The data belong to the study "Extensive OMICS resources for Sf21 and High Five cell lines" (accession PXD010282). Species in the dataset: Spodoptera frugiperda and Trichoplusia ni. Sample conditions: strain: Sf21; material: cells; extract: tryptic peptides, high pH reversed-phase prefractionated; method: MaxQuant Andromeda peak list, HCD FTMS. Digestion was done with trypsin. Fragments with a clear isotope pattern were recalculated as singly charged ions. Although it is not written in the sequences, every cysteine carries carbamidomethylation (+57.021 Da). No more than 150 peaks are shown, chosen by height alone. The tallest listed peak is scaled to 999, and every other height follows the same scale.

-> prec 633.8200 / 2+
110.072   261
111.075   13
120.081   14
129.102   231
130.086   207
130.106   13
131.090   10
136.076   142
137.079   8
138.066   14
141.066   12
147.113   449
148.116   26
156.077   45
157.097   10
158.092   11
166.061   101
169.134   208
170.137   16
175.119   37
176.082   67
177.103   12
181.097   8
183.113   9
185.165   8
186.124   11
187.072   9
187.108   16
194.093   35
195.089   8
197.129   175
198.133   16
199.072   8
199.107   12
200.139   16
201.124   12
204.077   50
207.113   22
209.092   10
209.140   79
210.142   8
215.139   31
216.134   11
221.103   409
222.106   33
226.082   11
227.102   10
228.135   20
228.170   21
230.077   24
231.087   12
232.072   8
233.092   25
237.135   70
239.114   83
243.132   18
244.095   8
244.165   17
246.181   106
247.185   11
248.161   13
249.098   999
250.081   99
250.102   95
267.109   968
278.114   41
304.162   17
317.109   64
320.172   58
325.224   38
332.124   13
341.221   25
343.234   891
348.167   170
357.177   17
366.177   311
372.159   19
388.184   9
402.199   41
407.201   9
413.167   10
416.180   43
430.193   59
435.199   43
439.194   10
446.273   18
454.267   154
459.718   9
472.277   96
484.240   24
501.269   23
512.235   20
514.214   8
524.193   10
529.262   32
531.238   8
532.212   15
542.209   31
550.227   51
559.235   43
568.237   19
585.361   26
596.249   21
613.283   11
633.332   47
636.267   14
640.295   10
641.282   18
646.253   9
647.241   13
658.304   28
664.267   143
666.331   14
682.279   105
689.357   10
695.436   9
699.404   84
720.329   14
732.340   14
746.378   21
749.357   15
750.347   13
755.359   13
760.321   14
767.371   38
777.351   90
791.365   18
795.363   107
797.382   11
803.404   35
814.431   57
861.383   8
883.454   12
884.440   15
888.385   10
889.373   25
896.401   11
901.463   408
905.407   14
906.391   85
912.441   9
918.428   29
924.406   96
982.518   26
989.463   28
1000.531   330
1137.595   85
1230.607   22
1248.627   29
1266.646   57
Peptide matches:
* EHVSDNIEPVK (firm)
Calculated mass: 1265.6252 Da
Intensity explained: 77%
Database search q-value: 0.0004
Source protein: GTPase-GDP dissociation stimulator vimar (LOC118282475, A0A2H1VCX0)
Precursor neutral mass: 1265.625 Da
Fragment assignments: y1 +K 147.113 | y2 +V 246.181 | y3 +P 343.234 | y4 +E 472.277 | y5 +I 585.361 | y6 +N 699.404 | y7 +D 814.431 | y8 +S 901.463 | y9 +V 1000.531 | y10 +H 1137.595 | b2 +EH 267.109 | b3 +V 366.177 | b5 +SD 568.237 | b6 +N 682.279 | b7 +I 795.363 | b8 +E 924.406 | y1-H2O 129.102 | y1-NH3 130.086 | y2-H2O 228.170 | y3-H2O 325.224 | y4-H2O 454.267 | y8-H2O 883.454 | y8-NH3 884.440 | y9-H2O 982.518 | b2-H2O 249.098 | b3-H2O 348.167 | b4-H2O 435.199 | b5-H2O 550.227 | b6-H2O 664.267 | b7-H2O 777.351 | b8-H2O 906.391 | a2 239.114 | a7 767.371 | internal-PV-CO 169.134 | internal-VS 187.108 | internal-PV 197.129 | internal-EP-CO 199.107 | internal-NI-CO 200.139 | internal-EP-H2O 209.092 | internal-HV-CO 209.140 | internal-IE-CO 215.139 | internal-EP 227.102 | internal-NI 228.135 | internal-DN 230.077 | internal-HV 237.135 | internal-IE 243.132 | internal-SDN 317.109 | internal-NIE 357.177 | internal-VSDN 416.180 | internal-SDNI 430.193 | internal-HVSD 439.194 | imm H 110.072 | imm H M+1 111.075 | y1-H2O M+1 130.106 | y1-NH3 M+1 131.090 | y1 M+1 148.116 | internal-PV-CO M+1 170.137 | internal-PV M+1 198.133 | internal-HV-CO M+1 210.142 | y2 M+1 247.185 | b2-H2O M+1 250.102